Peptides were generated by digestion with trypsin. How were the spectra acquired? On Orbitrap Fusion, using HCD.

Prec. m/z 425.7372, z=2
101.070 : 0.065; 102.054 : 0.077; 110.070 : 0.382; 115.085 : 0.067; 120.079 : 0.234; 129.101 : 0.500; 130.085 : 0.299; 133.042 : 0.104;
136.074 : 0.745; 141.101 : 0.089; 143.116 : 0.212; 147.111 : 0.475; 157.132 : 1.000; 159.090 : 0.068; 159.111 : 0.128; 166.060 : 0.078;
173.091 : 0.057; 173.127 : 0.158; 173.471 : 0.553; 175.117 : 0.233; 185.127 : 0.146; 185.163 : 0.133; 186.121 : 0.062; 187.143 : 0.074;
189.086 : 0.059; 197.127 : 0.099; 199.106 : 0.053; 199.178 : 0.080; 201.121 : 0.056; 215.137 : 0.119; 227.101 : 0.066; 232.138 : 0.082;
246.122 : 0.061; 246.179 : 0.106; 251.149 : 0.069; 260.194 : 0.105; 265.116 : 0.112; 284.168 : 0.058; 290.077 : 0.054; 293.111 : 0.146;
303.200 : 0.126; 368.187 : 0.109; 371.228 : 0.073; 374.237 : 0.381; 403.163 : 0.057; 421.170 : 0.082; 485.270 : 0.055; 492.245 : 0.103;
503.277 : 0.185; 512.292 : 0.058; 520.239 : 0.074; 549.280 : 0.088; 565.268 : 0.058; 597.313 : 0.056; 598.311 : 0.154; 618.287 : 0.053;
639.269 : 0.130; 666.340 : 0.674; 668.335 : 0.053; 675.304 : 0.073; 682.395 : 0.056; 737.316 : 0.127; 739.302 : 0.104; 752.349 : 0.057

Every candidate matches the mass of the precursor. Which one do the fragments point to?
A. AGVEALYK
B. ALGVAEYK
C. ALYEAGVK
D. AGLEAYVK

Choose C, ALYEAGVK. b and y ions that find a matching peak: 1 for A, 3 for B, 7 for C and 2 for D.

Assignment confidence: almost certain, 99%
Explained peaks: imm E (102.054); y(1)-H2O+ (129.101); y(1)-NH3+ (130.085); imm Y (136.074); y(1)+ (147.111); a(2)+ (157.132); b(2)+ (185.127); y(2)+ (246.179); int YE-CO (265.116); int YE (293.111); y(3)+ (303.200); y(4)+ (374.237); int YEAG (421.170); y(5)-H2O+ (485.270); y(5)+ (503.277); y(6)+ (666.340)